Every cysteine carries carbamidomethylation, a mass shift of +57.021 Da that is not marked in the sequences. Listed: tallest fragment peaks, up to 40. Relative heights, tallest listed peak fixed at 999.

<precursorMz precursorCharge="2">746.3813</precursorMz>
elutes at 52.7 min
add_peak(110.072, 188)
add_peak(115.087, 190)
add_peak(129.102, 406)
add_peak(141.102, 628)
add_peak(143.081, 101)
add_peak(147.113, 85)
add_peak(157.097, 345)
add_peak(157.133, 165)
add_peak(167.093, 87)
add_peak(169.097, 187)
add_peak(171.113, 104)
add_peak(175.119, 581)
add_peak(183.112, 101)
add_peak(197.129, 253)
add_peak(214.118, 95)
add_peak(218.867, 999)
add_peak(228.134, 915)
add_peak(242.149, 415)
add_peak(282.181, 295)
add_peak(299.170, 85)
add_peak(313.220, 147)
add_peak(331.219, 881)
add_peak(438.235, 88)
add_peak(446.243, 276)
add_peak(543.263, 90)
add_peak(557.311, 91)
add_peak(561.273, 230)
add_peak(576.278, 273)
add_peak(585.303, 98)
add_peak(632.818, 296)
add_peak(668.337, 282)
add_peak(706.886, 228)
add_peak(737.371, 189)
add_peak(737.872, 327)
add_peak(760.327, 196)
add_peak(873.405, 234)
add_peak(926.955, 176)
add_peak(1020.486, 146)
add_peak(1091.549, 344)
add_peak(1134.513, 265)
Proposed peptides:
- GVAINFITDDDRR - 99%
Modified residues: none
Elemental formula: C63H102N20O22
Calculated mass: 1490.7478 Da
Precursor neutral mass: 1490.748 Da
Order taken from the database: G1-V2, N5-D9
Assigned peaks:
add_peak(110.072, 188) "?"
add_peak(115.087, 190) "?"
add_peak(129.102, 406) "a2+"
add_peak(141.102, 628) "?"
add_peak(143.081, 101) "?"
add_peak(147.113, 85) "?"
add_peak(157.097, 345) "b2+"
add_peak(157.133, 165) "?"
add_peak(167.093, 87) "?"
add_peak(169.097, 187) "?"
add_peak(171.113, 104) "VA internal"
add_peak(175.119, 581) "y1+"
add_peak(183.112, 101) "?"
add_peak(197.129, 253) "?"
add_peak(214.118, 95) "?"
add_peak(218.867, 999) "?"
add_peak(228.134, 915) "b3+"
add_peak(242.149, 415) "?"
add_peak(282.181, 295) "?"
add_peak(299.170, 85) "AIN internal"
add_peak(313.220, 147) "?"
add_peak(331.219, 881) "y2+"
add_peak(438.235, 88) "b5-NH3+"
add_peak(446.243, 276) "y3+"
add_peak(543.263, 90) "y4-H2O+"
add_peak(557.311, 91) "?"
add_peak(561.273, 230) "y4+"
add_peak(576.278, 273) "y9++"
add_peak(585.303, 98) "b6-NH3+"
add_peak(632.818, 296) "y10++"
add_peak(668.337, 282) "y11++"
add_peak(706.886, 228) "?"
add_peak(737.371, 189) "parent-H2O++"
add_peak(737.872, 327) "parent-NH3++"
add_peak(760.327, 196) "y6-NH3+"
add_peak(873.405, 234) "y7-NH3+"
add_peak(926.955, 176) "?"
add_peak(1020.486, 146) "?"
add_peak(1091.549, 344) "?"
add_peak(1134.513, 265) "y9-NH3+"

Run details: The specimen is from Drosophila melanogaster. Recorded for this sample: material: flight muscle. Peptides were generated by digestion with trypsin. MS instrument: Q Exactive HF | fragmentation: HCD.